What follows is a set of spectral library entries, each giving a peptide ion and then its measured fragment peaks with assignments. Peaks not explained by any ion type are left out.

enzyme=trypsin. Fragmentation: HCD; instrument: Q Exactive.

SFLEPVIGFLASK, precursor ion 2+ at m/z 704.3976
	102.0550 3 "immonium E"
	120.0807 19 "immonium F"
	129.1021 3 "y_1-H2O"
	169.1332 13 "int PV-CO"
	197.1286 18 "int PV"
	207.1127 72 "a_2"
	215.1391 10 "int LE-CO"
	233.1652 5 "int FL-CO"
	234.1453 4 "y_2"
	235.1076 100 "b_2"
	243.1342 28 "int LE"
	261.1600 2 "int FL"
	303.1689 3 "y_6-NH3++"
	305.1826 7 "y_3"
	310.2129 6 "int PVI"
	318.1805 5 "int IGF"
	330.1809 5 "b_3-H2O"
	348.1916 31 "b_3"
	389.2180 8 "int GFLA"
	418.2647 9 "y_4"
	466.2809 8 "y_9++"
	477.2326 7 "b_4"
	514.3023 5 "int PVIGF"
	565.3334 5 "y_5"
	622.3568 24 "y_6"
	627.3837 7 "int PVIGFL"
	735.4385 26 "y_7"
	786.4536 3 "b_7"
	834.5012 6 "y_8"
	913.5403 5 "y_9-H2O"
	931.5621 80 "y_9"
	1042.5912 5 "y_10-H2O"
	1060.5964 10 "y_10"
	1173.6774 6 "y_11"
Confidence: high